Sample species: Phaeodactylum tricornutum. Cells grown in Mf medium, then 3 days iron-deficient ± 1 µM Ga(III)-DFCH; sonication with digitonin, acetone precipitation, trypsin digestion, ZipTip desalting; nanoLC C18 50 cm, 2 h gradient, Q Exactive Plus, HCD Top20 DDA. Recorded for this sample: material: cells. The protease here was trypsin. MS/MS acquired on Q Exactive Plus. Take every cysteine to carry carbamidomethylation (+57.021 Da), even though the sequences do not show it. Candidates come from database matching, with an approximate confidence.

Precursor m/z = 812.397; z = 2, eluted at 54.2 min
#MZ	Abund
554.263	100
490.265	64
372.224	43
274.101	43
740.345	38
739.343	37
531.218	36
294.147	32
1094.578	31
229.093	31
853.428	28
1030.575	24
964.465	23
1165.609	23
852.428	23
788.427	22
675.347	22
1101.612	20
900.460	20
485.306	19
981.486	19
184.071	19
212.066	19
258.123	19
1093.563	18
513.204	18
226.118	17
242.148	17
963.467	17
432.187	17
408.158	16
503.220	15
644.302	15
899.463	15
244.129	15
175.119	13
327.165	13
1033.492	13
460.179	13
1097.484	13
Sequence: TGDWALQLGQPYM[Oxidation]K (99%)
Mods: oxidation on M13
Elemental formula: C73H110N18O22S
Calculated monoisotopic mass: 1622.7763 Da
Matched intensity: 51%
Species: Phaeodactylum tricornutum
Precursor neutral mass: 1622.779 Da
Order not fixed by the main ion series: T1-D3, G9-Q10, P11-Y12, M13-K14
Identified fragments: 294.15: y2 | 554.26: y4 | 739.34: y6 | 852.43: y7 | 1093.56: y9 | 274.10: b3 | 460.18: b4 | 531.22: b5 | 644.30: b6 | 490.27: y4-CH4SO | 675.35: y6-CH4SO | 788.43: y7-CH4SO | 963.47: y8-NH3 | 513.20: b5-H2O | 432.19: a4 | 503.22: a5 | 408.16: int PYM[Oxidation]